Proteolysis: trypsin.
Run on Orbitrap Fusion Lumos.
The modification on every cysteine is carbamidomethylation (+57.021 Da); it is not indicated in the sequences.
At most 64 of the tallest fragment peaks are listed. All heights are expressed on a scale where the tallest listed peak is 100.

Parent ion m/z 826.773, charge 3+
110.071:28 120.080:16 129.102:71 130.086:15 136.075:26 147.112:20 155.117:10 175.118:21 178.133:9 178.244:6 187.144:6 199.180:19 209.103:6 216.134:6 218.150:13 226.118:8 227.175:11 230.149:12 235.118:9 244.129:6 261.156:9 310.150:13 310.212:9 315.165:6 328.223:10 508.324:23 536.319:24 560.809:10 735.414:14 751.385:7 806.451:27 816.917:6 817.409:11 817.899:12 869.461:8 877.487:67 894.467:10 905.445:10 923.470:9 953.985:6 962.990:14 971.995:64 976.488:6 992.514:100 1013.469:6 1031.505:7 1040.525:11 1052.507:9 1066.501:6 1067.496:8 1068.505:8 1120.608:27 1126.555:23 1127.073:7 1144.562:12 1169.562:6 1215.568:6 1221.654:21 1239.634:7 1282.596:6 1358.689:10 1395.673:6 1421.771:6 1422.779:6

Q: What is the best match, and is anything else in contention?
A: LLTAHPSSSYSLTKDAAGQYVLR
Certainty: 0.99

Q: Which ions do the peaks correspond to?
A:
y9	992.514
y8	877.487
y18²⁺	971.995
imm. H	110.071
y7	806.451
y10	1120.608
imm. Y	136.075
b5	536.319
a5	508.324
y1	175.118
y11	1221.654
a2	199.180
y6	735.414
y18-H2O²⁺	962.990
int TAH	310.150
b11	1144.562
int TK	230.149
b2	227.175
y19²⁺	1040.525
b3	328.223
y10²⁺	560.809
b9	894.467
b13	1358.689
int HP	235.118
b3-H2O	310.212
y17²⁺	923.470
b12-H2O	1239.634
y21³⁺	751.385
y13 isotope	1422.779
int AH	209.103
int KD	244.129
y13	1421.771
int KDA	315.165
int KD-CO	216.134